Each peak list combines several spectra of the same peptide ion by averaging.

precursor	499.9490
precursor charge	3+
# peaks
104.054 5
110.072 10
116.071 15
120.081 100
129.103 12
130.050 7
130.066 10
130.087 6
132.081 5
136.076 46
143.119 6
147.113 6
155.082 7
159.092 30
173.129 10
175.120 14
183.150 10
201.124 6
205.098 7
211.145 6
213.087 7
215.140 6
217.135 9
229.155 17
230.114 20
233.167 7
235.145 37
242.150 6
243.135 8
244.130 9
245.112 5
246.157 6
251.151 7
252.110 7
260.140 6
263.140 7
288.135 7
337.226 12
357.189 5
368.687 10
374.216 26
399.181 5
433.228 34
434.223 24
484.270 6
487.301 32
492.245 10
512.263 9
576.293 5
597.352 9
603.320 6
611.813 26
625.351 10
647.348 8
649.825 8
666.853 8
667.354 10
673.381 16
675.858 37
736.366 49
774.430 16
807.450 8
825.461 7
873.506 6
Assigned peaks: y1 at 175.120 | y2 at 246.157 | y3 at 374.216 | y4 at 487.301 | y5 at 673.381 | y6 at 774.430 | y7 at 873.506 | b4 at 512.263 | b5 at 625.351 | b7 at 825.461 | b7-H2O at 807.450 | a2 at 233.167 | a4 at 484.270 | a5 at 597.352 | int(FNH) at 399.181 | imm. H at 110.072 | imm. F at 120.081 | imm. W at 159.092
Likeliest peptide: LFNHLVTWLQAR - 0.99
Formula: C71H108N20O16 | Monoisotopic mass: 1496.8252 Da | Explained intensity: 36% | Cleavages seen: 8 of 11 | Species: Escherichia coli

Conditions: The sample originates from Escherichia coli. Acquired with HCD fragmentation.